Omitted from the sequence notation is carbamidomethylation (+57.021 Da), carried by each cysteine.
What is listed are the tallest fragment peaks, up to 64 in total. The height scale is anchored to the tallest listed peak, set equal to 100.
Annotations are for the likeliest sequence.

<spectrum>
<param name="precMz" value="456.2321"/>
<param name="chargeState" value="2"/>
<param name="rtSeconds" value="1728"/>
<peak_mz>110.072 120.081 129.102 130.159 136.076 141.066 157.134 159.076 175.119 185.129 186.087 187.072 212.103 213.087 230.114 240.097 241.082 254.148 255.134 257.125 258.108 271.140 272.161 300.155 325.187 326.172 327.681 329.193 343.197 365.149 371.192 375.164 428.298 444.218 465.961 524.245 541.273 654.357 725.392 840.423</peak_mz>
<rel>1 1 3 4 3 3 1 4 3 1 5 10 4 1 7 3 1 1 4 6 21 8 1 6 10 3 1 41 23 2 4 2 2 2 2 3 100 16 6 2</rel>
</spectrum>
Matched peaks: {"157.134": "int(AI-CO)", "159.076": "a2", "175.119": "y1", "185.129": "int(AI)", "187.072": "b2", "213.087": "int(PD)", "230.114": "a3", "240.097": "b3-H2O", "241.082": "b3-NH3", "258.108": "b3", "271.140": "y5^2+", "300.155": "int(N[Deamidated]AI)", "326.172": "int(IPD)", "327.681": "y6^2+", "329.193": "y3", "343.197": "a4", "371.192": "b4", "444.218": "y4", "524.245": "y5-NH3", "541.273": "y5", "654.357": "y6", "725.392": "y7", "840.423": "y8"}
Putative peptide: AN[Deamidated]AIPDGPR
Confidence in the match: confident, 99%
Next best: none
Monoisotopic mass: 910.4508 Da
Error: -1.3 ppm
From protein: Tyrosine--tRNA ligase, mitochondrial (YARS2, Q9Y2Z4)
Organism: Homo sapiens
Order not fixed by the main ion series: G7-P8

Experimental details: Species: Homo sapiens. The digestion used trypsin. The experiment used HCD for fragmentation.